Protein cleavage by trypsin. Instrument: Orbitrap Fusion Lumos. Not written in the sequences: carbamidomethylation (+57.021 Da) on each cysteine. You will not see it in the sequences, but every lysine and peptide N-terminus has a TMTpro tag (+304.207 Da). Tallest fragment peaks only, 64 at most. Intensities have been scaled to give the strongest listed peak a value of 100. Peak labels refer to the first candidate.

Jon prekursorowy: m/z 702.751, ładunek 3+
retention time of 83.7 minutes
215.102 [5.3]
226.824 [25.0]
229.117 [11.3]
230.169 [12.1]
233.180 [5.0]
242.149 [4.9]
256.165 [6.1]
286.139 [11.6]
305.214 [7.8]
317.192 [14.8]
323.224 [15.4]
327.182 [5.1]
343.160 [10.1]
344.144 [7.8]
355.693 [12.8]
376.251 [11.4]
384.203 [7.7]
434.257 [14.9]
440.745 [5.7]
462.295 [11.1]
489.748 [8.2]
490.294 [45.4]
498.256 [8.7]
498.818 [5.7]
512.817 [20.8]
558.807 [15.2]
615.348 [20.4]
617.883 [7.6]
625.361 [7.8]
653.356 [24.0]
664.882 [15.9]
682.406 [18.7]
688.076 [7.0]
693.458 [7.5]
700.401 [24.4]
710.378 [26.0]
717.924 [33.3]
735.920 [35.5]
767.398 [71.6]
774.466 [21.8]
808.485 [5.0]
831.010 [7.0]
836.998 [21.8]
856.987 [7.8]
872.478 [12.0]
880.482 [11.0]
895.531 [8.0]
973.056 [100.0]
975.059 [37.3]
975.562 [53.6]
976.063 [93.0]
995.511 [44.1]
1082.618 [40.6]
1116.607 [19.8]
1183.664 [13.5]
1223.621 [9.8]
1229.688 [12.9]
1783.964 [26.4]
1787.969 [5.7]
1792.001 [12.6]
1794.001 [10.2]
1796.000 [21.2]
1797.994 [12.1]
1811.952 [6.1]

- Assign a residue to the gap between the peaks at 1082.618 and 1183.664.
  A residue mass of 101.048, that of threonine (T), matches the observed gap of 101.046.

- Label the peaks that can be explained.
  - 317.192: y3 +AAR
- 872.478: y8
- 1082.618: y10 +PI
- 1183.664: y11 +T
- 808.485: y12++ +K
- 836.998: y13++ +G
- 434.257: b1 +E
- 462.295: b3++ +GK
- 512.817: b4++ +T
- 617.883: b6++ +PI
- 682.406: b7++ +E
- 717.924: b8++ +A
- 774.466: b9++ +I
- 831.010: b10++ +I
- 895.531: b11++ +E
- 305.214: intact tag

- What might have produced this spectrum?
  EGKTPIEAIIEAAR
Certainty: confident

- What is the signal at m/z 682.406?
  mz=682.406; ion=b7++; description=the first 7 residues (EGKTPIE), charge 2+

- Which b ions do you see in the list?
  b1, b3, b4, b6, b7, b8, b9, b10 and b11.

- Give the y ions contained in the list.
  y3, y8, y10, y11, y12 and y13.

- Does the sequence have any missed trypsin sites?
  1 left uncut: after K3.